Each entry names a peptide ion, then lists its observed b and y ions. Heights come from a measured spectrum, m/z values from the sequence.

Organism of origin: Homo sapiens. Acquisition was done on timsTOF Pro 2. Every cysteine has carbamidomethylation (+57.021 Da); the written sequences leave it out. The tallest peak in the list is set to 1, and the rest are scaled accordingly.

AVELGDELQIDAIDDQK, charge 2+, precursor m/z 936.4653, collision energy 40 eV
'275.171': 0.639 y(2)
'300.155': 0.506 b(3)
'390.198': 0.133 y(3)
'413.239': 0.795 b(4)
'470.261': 0.699 b(5)
'505.225': 0.687 y(4)
'585.288': 0.603 b(6)
'618.309': 0.554 y(5)
'689.346': 1.000 y(6)
'714.330': 0.687 b(7)
'804.373': 0.650 y(7)
'827.415': 0.494 b(8)
'917.457': 0.506 y(8)
'955.473': 0.133 b(9)
'1045.516': 0.892 y(9)
'1068.557': 0.434 b(10)
'1158.600': 0.458 y(10)
'1287.643': 0.241 y(11)
'1367.705': 0.337 b(13)
'1402.670': 0.145 y(12)
'1459.691': 0.590 y(13)
'1572.775': 0.241 y(14)

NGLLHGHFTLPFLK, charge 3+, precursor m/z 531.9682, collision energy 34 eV
'260.197': 0.558 y(2)
'407.265': 0.849 y(3)
'504.318': 0.965 y(4)
'598.832': 1.000 y(10) 2+
'617.402': 0.814 y(5)
'718.450': 0.732 y(6)
'729.379': 0.477 b(7)
'1059.599': 0.477 y(9)
'1090.579': 0.512 b(10)

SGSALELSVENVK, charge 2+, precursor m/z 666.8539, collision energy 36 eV
'232.093': 0.443 b(3)
'246.181': 0.595 y(2)
'416.214': 0.221 b(5)
'489.267': 0.198 y(4)
'545.257': 0.275 b(6)
'588.335': 0.420 y(5)
'658.341': 0.282 b(7)
'675.367': 1.000 y(6)
'745.373': 0.313 b(8)
'788.451': 0.626 y(7)
'917.494': 0.802 y(8)
'1030.578': 0.221 y(9)
'1101.615': 0.168 y(10)
'1186.595': 0.069 b(12)
'1188.647': 0.374 y(11)

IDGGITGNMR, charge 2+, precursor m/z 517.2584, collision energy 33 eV
'306.159': 0.403 y(2)
'343.161': 0.371 b(4)
'477.224': 0.344 y(4)
'578.271': 0.936 y(5)
'691.356': 0.339 y(6)
'748.377': 0.521 y(7)
'805.398': 0.704 y(8)
'920.425': 1.000 y(9)

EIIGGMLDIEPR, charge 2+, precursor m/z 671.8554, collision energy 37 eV
'401.214': 0.590 y(3)
'629.325': 0.771 y(5)
'742.409': 0.935 y(6)
'873.450': 0.869 y(7)
'930.471': 1.000 y(8)
'987.493': 0.394 y(9)
'1100.577': 0.328 y(10)

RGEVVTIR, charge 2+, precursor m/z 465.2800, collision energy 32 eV
'288.203': 1.000 y(2)
'343.172': 0.500 b(3)
'389.251': 0.792 y(3)
'442.241': 0.472 b(4)
'488.319': 0.349 y(4)
'541.309': 0.727 b(5)
'587.388': 0.274 y(5)
'642.357': 0.830 b(6)
'755.441': 0.632 b(7)
'773.452': 0.594 y(7)

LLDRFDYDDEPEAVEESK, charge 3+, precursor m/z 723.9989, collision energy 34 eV
'444.719': 0.913 y(8) 2+
'492.230': 0.209 y(4)
'519.748': 0.513 b(8) 2+
'577.262': 0.705 b(9) 2+
'591.298': 0.122 y(5)
'641.783': 0.896 b(10) 2+
'662.336': 0.748 y(6)
'760.399': 0.078 b(6)
'791.378': 0.365 y(7)
'888.431': 1.000 y(8)
'904.405': 0.530 b(15) 2+
'923.462': 0.713 b(7)
'972.411': 0.600 y(16) 2+
'1017.474': 0.174 y(9)
'1028.953': 0.191 y(17) 2+
'1038.489': 0.400 b(8)
'1153.516': 0.600 b(9)
'1282.559': 0.374 b(10)

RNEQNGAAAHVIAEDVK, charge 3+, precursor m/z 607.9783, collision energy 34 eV
'246.181': 0.468 y(2)
'350.162': 0.416 b(6) 2+
'421.199': 0.786 b(8) 2+
'455.753': 0.773 y(8) 2+
'490.251': 0.559 y(4)
'525.247': 1.000 b(10) 2+
'561.288': 0.597 y(5)
'562.309': 0.513 y(11) 2+
'574.781': 0.461 b(11) 2+
'631.323': 0.636 b(12) 2+
'666.842': 0.903 b(13) 2+
'674.372': 0.461 y(6)
'699.317': 0.526 b(6)
'770.354': 0.338 b(7)
'773.440': 0.292 y(7)
'788.877': 0.390 b(15) 2+
'841.391': 0.058 b(8)
'912.428': 0.941 b(9)
'1049.487': 0.344 b(10)
'1052.573': 0.448 y(10)
'1180.632': 0.325 y(12)

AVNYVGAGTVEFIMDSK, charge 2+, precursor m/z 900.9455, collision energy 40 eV
'285.156': 0.433 b(3)
'349.172': 0.350 y(3)
'448.219': 0.850 b(4)
'480.212': 0.233 y(4)
'547.287': 0.475 b(5)
'593.296': 0.242 y(5)
'604.309': 0.275 b(6)
'675.346': 0.525 b(7)
'869.407': 0.342 y(7)
'968.476': 0.258 y(8)
'1069.523': 0.342 y(9)
'1126.545': 0.425 y(10)
'1197.582': 1.000 y(11)
'1208.595': 0.275 b(12)
'1254.604': 0.617 y(12)
'1353.672': 0.392 y(13)
'1567.746': 0.300 b(15)

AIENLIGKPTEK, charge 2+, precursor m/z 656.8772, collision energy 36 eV
'314.171': 0.486 b(3)
'377.203': 0.676 y(3)
'428.214': 0.543 b(4)
'474.256': 0.647 y(4)
'541.298': 1.000 b(5)
'602.351': 0.657 y(5)
'659.372': 0.533 y(6)
'772.456': 0.486 y(7)
'885.540': 0.181 y(8)
'999.583': 0.590 y(9)
'1128.626': 0.590 y(10)

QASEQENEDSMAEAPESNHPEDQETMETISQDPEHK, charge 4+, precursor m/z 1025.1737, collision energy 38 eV
'625.294': 0.631 y(5)
'753.353': 1.000 y(6)
'840.385': 0.516 y(7)
'953.469': 0.484 y(8)
'1031.391': 0.411 b(9)
'1183.559': 0.253 y(10)
'1289.554': 0.653 y(22) 2+
'1425.112': 0.358 y(25) 2+
'1534.148': 0.642 y(27) 2+
'1573.109': 0.347 b(28) 2+

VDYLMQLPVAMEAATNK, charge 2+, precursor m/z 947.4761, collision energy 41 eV
'491.250': 0.614 b(4)
'622.291': 0.500 b(5)
'750.349': 0.989 b(6)
'764.361': 0.545 y(7)
'835.398': 0.807 y(8)
'863.433': 0.500 b(7)
'934.466': 0.523 y(9)
'960.486': 0.557 b(8)
'1031.519': 0.693 y(10)
'1144.603': 1.000 y(11)
'1272.662': 0.682 y(12)